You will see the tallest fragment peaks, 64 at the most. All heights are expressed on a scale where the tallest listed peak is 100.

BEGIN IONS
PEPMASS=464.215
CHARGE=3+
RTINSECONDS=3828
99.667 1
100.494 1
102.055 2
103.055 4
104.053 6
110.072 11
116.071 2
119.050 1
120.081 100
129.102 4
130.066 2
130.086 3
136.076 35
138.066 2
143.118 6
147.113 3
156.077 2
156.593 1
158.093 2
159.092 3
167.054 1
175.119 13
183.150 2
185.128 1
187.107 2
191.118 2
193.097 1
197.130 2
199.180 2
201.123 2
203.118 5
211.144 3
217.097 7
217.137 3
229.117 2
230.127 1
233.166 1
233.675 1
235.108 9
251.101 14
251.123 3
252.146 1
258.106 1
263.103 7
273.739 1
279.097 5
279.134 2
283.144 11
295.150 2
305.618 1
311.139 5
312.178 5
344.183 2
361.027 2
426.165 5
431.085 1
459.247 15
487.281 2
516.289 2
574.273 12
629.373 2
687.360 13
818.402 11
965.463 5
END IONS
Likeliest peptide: FDYFMIDFHR
Conf.: almost certain
Modified residues: none
Molecular formula: C67H87N15O16S
Bonds covered: 8 of 9
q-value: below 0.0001
Measured neutral mass: 1389.623 Da
Fragment annotation: imm M 104.05, imm H 110.07, imm F 120.08, imm Y 136.08, y2^2 156.59, y1-NH3 158.09, y1 175.12, internal ID-CO 201.12, internal ID 229.12, y3^2 230.13, a2 235.11, internal DY-CO 251.10, b2 263.10, internal DY 279.10, internal YF-CO 283.14, y2-NH3 295.15, internal YF 311.14, y2 312.18, y5^2 344.18, b3 426.17, y3 459.25, y4 574.27, y5 687.36, y6 818.40, y7 965.46

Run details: Protein cleavage by trypsin. Method used for fragmentation: HCD.